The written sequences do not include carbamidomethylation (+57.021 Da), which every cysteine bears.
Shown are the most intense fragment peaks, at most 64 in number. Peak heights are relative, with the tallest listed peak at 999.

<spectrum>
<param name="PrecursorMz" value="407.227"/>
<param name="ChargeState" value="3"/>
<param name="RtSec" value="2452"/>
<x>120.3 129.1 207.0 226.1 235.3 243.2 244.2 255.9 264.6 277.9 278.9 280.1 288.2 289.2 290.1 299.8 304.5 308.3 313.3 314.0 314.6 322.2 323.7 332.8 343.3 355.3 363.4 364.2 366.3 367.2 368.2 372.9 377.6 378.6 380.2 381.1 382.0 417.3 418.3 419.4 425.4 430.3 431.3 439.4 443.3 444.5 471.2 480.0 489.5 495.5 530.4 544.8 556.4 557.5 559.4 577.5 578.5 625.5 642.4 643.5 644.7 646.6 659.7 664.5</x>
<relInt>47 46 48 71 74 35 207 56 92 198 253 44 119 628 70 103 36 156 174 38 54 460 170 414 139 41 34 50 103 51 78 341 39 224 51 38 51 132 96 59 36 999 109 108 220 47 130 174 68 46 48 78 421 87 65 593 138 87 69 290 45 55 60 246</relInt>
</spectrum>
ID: NKAELSFSVPK, very strong
Formula: C55H90N14O17
Theoretical neutral mass: 1218.6608 Da
Share of listed intensity explained: 64%
Bond coverage: 7 of 10
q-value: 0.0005
From protein: Alpha-2-macroglobulin like 1 (A2ML1, A0A8V0ZQ48)
Protein positions: 139-149
Taxon: Gallus gallus
Order not shown by the fragments: N1-K2, A3-E4, P10-K11
What each peak is:
| m/z | ion |
|---|---|
| 120.3 | Imm-F |
| 243.2 | b2 |
| 244.2 | y2 |
| 278.9 | b5(2+) |
| 289.2 | y5(2+) |
| 313.3 | b6-H2O(2+) |
| 322.2 | b6(2+) |
| 323.7 | y6-H2O(2+) |
| 332.8 | y6(2+) |
| 343.3 | y3 |
| 430.3 | y4 |
| 431.3 | y4+i |
| 439.4 | b8(2+) |
| 443.3 | b4 |
| 480.0 | b9-H2O(2+) |
| 556.4 | b5 |
| 557.5 | b5+i |
| 559.4 | y5-H2O |
| 577.5 | y5 |
| 578.5 | y5+i |
| 643.5 | b6 |
| 644.7 | b6+i |
| 664.5 | y6 |

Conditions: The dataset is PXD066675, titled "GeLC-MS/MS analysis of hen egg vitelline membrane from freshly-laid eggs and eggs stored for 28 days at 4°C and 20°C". Sample species: Gallus gallus. Experimental condition: strain: Lohmann Tradition laying hens; material: egg vitelline membrane; time: 0 days (freshly laid); treatment: none (freshly laid). Protease used: trypsin. The instrument used was LTQ Orbitrap Velos. MS2 resolution: low (0.5 m/z tolerance).